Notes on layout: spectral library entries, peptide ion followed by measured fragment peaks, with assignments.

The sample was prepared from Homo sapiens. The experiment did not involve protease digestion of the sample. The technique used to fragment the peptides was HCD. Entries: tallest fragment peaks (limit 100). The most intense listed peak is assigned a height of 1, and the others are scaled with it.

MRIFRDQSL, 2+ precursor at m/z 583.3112
110.072 <0.01>;
120.081 <0.02> Imm-F;
127.087 <0.02>;
129.103 <0.09>;
132.102 <0.04> y_1;
136.076 <0.02>;
155.082 <0.03>;
173.128 <0.02>;
174.069 <0.02>;
178.259 <0.04>;
185.092 <0.01>;
185.166 <0.02>;
201.123 <0.02> y_2-H2O;
213.088 <0.05>;
218.150 <0.02>;
219.134 <0.08> y_2;
244.093 <0.02> DQ internal;
267.109 <0.01>;
268.167 <0.02>;
270.109 <0.09>;
271.123 <0.17> b_2-NH3;
284.126 <0.01>;
288.149 <0.07> b_2;
302.135 <0.07>;
347.190 <0.01> y_3;
352.705 <0.04> b_5²⁺;
359.155 <0.06>;
361.220 <0.02>;
361.711 <0.06>;
367.234 <0.02>;
373.237 <0.02> a_3;
374.227 <0.03>;
384.207 <0.02> b_3-NH3;
398.149 <0.01>;
401.231 <0.02> b_3;
401.707 <0.04> b_6-NH3²⁺;
410.218 <0.45> b_6²⁺;
465.730 <0.04> b_7-NH3²⁺;
474.248 <0.04> b_7²⁺;
479.267 <0.04>;
480.259 <0.01>;
483.256 <0.05>;
483.752 <0.01>;
486.741 <0.02>;
498.305 <0.01>;
500.248 <0.02>;
500.741 <0.02>;
503.764 <0.04>;
509.260 <0.05>;
509.768 <0.02>;
517.771 <0.07>;
518.261 <0.06>;
518.751 <0.02>;
526.769 <1.00>;
527.363 <0.01>;
534.301 <0.02>;
548.302 <0.04> b_4;
553.785 <0.01>;
554.286 <0.02>;
555.281 <0.03>;
560.305 <0.02>;
561.307 <0.02>;
562.302 <0.02>;
565.334 <0.02>;
565.795 <0.02>;
566.287 <0.03>;
566.780 <0.02>;
568.805 <0.02>;
574.309 <0.07> prec-H2O²⁺;
574.799 <0.14> prec-NH3²⁺;
610.302 <0.11>;
618.317 <0.02> y_5;
659.383 <0.01>;
662.381 <0.02>;
671.360 <0.02>;
687.381 <0.05> b_5-NH3;
707.356 <0.02>;
708.347 <0.02>;
745.900 <0.01>;
747.367 <0.01>;
748.359 <0.02> y_6-NH3;
765.389 <0.12> y_6;
802.403 <0.11> b_6-NH3;
806.426 <0.06>;
819.434 <0.04> b_6;
833.427 <0.01>;
861.451 <0.02> y_7-NH3;
862.442 <0.01>;
863.443 <0.06>;
878.473 <0.25> y_7;
902.466 <0.02>;
922.488 <0.01>;
923.481 <0.03>;
930.460 <0.11> b_7-NH3;
989.497 <0.01>;
999.467 <0.02>;
1000.479 <0.03>;
1017.523 <0.09>;
1036.561 <0.03>;
1037.552 <0.01>
P(correct): 0.99